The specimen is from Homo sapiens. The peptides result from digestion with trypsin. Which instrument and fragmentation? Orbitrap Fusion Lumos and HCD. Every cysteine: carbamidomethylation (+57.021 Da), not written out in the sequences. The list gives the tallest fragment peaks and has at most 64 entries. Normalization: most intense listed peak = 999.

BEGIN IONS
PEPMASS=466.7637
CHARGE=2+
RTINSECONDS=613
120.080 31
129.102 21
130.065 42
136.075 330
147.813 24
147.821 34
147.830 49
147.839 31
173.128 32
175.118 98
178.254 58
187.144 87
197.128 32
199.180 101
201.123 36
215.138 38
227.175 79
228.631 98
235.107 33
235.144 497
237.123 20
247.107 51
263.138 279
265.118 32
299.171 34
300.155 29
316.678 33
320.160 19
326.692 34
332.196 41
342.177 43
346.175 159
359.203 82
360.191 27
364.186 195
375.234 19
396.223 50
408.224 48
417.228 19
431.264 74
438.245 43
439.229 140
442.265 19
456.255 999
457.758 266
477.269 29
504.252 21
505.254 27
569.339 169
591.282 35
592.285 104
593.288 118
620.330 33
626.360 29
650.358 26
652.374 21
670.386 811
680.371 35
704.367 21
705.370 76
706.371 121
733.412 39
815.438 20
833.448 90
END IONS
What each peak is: 136.075 (imm Y), 175.118 (y1), 187.144 (TL-CO internal), 197.128 (TL-H2O internal), 215.138 (TL internal), 228.631 (y4++), 235.144 (a2), 237.123 (YT-CO internal), 247.107 (YT-H2O internal), 263.138 (b2), 265.118 (YT internal), 326.692 (y6-H2O++), 342.177 (y3-NH3), 346.175 (b3-H2O), 359.203 (y3), 364.186 (b3), 408.224 (y7-H2O++), 417.228 (y7++), 438.245 (y4-H2O), 439.229 (y4-NH3), 456.255 (y4), 457.758 (parent-H2O++), 477.269 (b4), 569.339 (y5), 652.374 (y6-H2O), 670.386 (y6), 815.438 (y7-H2O), 833.448 (y7)
Call: VYTLPPSR
Reliability: 99%
Close rivals: -
Formula: C43H69N11O12; Calculated mass: 931.5127 Da; Precursor mass error: +0.1 ppm; Bonds covered: 6 of 7; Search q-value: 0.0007; Neutral mass: 931.513 Da; Peptide ends: one end was not made by the enzyme